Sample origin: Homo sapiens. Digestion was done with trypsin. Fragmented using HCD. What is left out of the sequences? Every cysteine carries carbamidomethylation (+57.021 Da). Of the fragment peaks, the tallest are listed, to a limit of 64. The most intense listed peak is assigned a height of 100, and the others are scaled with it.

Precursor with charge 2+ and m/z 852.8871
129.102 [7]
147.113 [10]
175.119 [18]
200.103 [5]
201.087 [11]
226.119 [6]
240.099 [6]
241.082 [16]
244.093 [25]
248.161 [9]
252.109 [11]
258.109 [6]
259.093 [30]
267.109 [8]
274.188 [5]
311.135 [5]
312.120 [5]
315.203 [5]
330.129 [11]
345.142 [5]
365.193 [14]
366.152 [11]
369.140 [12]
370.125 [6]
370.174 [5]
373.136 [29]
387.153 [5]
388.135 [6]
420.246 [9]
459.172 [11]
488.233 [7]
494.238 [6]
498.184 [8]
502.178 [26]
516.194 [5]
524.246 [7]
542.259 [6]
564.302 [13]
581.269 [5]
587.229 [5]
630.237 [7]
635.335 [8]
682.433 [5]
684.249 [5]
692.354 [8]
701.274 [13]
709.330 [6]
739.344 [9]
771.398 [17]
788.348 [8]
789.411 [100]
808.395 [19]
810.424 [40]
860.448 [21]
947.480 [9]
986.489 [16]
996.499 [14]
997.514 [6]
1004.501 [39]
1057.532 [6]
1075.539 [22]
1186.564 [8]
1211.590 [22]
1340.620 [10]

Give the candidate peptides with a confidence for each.
(carb)-AEEEQAGSAPGAGSTATK [confident, 99%]

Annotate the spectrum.
129.10 -> y1-H2O, 147.11 -> y1, 200.10 -> internal QA, 226.12 -> internal APG, 240.10 -> internal EQ-H2O, 241.08 -> internal EE-H2O, 244.09 -> b2, 248.16 -> y2, 258.11 -> internal EQ, 259.09 -> internal EE, 345.14 -> a3, 369.14 -> internal EEQ-H2O, 370.13 -> internal EEE-H2O, 370.17 -> internal PGAGS, 373.14 -> b3, 387.15 -> internal EEQ, 388.14 -> internal EEE, 420.25 -> y4, 494.24 -> y12-NH3^2, 502.18 -> b4, 516.19 -> internal EEEQ, 564.30 -> y6, 630.24 -> b5, 635.34 -> y7, 684.25 -> b6-NH3, 692.35 -> y8, 701.27 -> b6, 771.40 -> y9-H2O, 789.41 -> y9, 860.45 -> y10, 947.48 -> y11, 986.49 -> y12-H2O, 1004.50 -> y12, 1057.53 -> y13-H2O, 1075.54 -> y13, 1186.56 -> y14-NH3

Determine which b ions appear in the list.
b2, b3, b4, b5 and b6.

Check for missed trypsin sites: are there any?
None.

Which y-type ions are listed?
y1, y2, y4, y6, y7, y8, y9, y10, y11, y12 and y13.